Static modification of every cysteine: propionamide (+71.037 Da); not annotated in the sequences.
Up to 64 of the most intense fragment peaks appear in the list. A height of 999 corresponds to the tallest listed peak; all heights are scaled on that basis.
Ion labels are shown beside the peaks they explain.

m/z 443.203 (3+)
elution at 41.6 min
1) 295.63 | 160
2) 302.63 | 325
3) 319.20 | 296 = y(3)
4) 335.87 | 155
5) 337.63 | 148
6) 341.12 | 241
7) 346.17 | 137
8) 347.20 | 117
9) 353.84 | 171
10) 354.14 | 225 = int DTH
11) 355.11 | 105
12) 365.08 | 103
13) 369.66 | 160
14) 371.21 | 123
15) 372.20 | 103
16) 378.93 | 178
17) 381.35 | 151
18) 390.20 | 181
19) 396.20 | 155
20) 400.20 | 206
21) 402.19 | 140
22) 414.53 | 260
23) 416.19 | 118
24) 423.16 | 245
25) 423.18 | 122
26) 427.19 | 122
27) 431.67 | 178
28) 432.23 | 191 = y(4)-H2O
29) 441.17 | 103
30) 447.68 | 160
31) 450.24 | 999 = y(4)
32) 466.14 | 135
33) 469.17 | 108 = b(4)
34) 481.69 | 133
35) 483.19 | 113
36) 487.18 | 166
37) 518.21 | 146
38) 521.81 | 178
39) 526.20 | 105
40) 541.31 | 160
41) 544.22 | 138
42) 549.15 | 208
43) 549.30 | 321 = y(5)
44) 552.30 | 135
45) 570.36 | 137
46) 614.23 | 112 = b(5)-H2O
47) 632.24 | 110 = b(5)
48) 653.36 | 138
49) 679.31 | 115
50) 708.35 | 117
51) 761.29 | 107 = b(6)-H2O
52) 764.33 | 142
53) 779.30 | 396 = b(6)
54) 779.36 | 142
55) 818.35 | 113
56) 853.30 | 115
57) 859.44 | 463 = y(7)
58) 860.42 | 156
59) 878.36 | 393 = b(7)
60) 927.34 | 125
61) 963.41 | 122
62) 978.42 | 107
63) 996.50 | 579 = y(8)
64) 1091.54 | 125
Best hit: DDTHYFVMTAK - 0.99
Modified residues: none
Intensity explained: 36%
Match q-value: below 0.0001
Measured neutral mass: 1326.587 Da
Residues the ladder does not order: D1-T3, T9-K11

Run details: Sampled organism(s): Homo sapiens. Proteolysis was carried out with trypsin. The measurements were made on timsTOF Pro.